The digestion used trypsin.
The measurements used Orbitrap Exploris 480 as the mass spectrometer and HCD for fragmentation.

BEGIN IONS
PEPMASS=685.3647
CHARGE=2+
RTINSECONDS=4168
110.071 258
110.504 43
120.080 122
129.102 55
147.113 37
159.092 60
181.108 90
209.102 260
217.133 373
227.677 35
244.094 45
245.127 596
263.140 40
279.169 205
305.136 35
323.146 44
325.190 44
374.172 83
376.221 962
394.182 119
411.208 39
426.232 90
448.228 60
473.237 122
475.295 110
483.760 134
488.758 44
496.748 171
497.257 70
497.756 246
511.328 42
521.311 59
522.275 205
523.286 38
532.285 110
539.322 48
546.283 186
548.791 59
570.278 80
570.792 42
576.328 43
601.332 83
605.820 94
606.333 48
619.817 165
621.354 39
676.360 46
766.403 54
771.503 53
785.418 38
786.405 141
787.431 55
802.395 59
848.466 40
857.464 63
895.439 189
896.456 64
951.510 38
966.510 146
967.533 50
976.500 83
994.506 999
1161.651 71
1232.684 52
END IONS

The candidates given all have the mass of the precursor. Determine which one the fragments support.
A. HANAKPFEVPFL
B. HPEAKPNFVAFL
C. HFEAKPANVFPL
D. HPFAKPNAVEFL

The peptide is HANAKPFEVPFL (A). b and y ion matches: 16 for A, 4 for B, 8 for C and 4 for D.

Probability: 99%
Annotated peaks:
279.17,y2
376.22,y3
475.30,y4
848.47,y7
1232.68,y11
209.10,b2
323.15,b3
394.18,b4
522.28,b5
766.40,b7
895.44,b8
448.23,b8++
994.51,b9
497.76,b9++
546.28,b10++
619.82,b11++
305.14,b3-H2O
976.50,b9-H2O
488.76,b9-H2O++
181.11,a2
966.51,a9
676.36,precursor-H2O++
217.13,PF-CO internal
245.13,PF internal
374.17,PFE internal
473.24,PFEV internal
110.07,H immonium
120.08,F immonium